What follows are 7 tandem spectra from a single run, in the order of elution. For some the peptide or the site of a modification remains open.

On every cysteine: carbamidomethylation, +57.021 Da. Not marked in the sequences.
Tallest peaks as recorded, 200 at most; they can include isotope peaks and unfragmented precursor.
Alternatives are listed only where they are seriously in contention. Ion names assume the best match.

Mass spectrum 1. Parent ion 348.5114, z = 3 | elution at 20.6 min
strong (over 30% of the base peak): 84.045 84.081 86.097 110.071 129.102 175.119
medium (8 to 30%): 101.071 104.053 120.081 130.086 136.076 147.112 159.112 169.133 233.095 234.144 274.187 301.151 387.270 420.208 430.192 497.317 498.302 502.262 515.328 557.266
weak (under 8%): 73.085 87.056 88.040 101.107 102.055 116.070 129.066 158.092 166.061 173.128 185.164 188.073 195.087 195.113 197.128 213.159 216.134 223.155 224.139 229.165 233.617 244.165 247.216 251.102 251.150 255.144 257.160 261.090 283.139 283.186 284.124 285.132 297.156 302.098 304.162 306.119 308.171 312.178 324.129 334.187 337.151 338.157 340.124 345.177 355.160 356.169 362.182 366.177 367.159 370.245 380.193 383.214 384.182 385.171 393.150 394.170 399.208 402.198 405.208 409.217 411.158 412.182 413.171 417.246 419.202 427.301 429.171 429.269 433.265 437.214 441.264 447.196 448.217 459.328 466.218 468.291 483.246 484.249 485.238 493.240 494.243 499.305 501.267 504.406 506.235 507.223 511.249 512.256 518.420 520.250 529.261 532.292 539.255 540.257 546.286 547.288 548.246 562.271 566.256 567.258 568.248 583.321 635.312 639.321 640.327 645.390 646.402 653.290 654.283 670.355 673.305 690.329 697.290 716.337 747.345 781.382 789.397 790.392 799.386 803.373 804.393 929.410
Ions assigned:
m/z 147.112: y1
m/z 234.144: y2
m/z 420.208: y4
m/z 557.266: y5
m/z 670.355: y6
m/z 799.386: y7
m/z 129.102: y1-H2O
m/z 130.086: y1-NH3
m/z 216.134: y2-H2O
m/z 345.177: y3-H2O
m/z 402.198: y4-H2O
m/z 539.255: y5-H2O
m/z 781.382: y7-H2O
m/z 306.119: internal-HGE-H2O
m/z 308.171: internal-LHG
m/z 324.129: internal-HGE
m/z 362.182: internal-ELH-H2O
m/z 380.193: internal-ELH
m/z 411.158: internal-HGES
m/z 437.214: internal-ELHG
m/z 84.045: imm E-H2O
m/z 84.081: imm K-NH3
m/z 86.097: imm L/I
m/z 101.107: imm K
m/z 102.055: imm E
m/z 104.053: imm M
m/z 110.071: imm H
m/z 540.257: y5-H2O+i
Suggested sequence: LMELHGESK
Match confidence: fairly confident
Further peaks fit a co-eluting peptide: KGDEVQIVR (3+), giving y1 175.119, y2 274.187, b3 301.151, y3 387.270, b4 430.192, y4 515.328, b5 529.261

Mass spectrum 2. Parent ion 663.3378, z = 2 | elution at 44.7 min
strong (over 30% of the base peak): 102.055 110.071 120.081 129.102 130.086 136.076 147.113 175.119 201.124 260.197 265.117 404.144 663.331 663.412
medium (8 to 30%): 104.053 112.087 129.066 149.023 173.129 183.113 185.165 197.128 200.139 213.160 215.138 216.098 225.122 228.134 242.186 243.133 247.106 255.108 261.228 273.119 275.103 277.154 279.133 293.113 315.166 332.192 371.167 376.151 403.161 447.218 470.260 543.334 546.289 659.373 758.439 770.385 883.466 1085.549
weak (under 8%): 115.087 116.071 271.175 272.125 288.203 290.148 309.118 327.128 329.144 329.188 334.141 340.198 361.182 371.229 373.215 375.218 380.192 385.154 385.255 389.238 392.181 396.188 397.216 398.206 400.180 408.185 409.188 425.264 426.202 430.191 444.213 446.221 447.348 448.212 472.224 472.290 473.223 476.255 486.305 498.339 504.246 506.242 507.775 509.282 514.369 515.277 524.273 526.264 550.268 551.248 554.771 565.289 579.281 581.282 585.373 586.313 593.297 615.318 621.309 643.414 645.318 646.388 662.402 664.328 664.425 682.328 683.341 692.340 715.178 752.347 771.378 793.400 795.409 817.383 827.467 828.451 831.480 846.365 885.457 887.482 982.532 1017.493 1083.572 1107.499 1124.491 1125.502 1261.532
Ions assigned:
m/z 175.119: y1
m/z 425.264: y3
m/z 683.341: y5
m/z 770.385: y6
m/z 883.466: y7
m/z 982.532: y8
m/z 1083.572: y9
m/z 327.128: b3-NH3
m/z 426.202: b4-NH3
m/z 102.055: imm E
m/z 110.071: imm H
m/z 112.087: imm R-NH3
Suggested sequence: QNTVLSEELHR
Match confidence: tentative

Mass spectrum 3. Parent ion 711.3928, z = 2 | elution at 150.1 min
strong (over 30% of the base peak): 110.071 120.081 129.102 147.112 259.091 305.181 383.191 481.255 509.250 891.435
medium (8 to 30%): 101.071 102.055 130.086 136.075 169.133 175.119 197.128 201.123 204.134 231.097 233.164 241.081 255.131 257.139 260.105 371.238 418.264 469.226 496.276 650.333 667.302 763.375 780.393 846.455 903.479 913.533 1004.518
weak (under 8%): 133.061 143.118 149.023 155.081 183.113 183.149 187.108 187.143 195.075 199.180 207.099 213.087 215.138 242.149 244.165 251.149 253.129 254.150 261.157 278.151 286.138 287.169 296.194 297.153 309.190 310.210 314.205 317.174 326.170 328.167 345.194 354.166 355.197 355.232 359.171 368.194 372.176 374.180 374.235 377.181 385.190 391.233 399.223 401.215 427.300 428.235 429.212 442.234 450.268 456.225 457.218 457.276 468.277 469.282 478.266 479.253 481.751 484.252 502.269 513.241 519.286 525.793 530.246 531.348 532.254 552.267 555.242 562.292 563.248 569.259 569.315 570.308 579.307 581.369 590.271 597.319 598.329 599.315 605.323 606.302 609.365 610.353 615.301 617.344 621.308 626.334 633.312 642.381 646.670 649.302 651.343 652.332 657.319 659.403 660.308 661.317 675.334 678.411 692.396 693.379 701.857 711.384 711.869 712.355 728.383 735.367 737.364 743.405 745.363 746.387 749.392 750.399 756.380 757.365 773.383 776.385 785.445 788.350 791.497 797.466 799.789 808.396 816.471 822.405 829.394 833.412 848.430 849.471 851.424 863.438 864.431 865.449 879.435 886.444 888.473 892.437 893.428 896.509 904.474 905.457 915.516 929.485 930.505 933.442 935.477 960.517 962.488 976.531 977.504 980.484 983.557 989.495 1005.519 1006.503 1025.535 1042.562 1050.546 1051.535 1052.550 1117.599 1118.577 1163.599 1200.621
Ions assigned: no assignments
Suggested sequence: not identified
Some peaks fit a peptide that may have been co-isolated: EEIFGPVMQIMK (2+), giving y1 147.112, b2 259.091, y2 278.151, b3 372.176, y5 650.333, y7 846.455, y8 903.479, y9 1050.546

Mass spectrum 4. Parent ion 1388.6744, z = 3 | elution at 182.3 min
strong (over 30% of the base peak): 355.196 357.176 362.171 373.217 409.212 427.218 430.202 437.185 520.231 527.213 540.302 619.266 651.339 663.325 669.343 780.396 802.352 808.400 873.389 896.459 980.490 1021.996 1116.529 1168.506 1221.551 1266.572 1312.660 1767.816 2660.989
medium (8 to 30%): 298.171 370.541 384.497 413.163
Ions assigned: no assignments
Suggested sequence: not identified

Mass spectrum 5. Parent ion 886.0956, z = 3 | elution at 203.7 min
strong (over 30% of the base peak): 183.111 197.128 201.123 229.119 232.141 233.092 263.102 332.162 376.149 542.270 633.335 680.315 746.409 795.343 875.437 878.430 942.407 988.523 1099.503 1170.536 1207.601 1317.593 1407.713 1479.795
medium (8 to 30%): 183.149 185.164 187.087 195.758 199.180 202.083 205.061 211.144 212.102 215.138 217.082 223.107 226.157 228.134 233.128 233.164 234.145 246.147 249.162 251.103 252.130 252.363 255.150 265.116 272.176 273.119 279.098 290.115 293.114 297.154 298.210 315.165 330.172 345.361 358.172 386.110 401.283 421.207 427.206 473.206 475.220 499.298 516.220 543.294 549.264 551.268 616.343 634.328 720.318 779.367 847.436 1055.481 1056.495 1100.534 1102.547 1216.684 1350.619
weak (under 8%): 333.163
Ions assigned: no assignments
Suggested sequence: none found

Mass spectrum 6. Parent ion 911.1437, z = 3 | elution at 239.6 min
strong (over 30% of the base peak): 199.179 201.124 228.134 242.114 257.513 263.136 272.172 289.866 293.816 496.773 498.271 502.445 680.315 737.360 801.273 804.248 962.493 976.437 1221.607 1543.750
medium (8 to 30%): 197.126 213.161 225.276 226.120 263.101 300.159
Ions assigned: no assignments
Suggested sequence: no confident match

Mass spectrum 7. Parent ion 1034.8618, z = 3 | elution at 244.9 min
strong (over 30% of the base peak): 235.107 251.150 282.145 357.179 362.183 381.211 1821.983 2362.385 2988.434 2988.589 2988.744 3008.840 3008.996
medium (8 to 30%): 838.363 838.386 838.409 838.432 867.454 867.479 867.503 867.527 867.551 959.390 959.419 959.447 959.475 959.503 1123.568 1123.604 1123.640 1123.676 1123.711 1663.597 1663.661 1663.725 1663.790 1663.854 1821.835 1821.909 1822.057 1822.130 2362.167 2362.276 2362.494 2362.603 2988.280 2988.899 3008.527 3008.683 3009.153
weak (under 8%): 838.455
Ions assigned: no assignments
Suggested sequence: unassigned

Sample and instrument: The biological material was derived from Schistosoma mansoni. The sample: material: male posterior third (back end); time: adult, 45 days after mouse infection; sex: male. Peptides were produced with trypsin as the protease.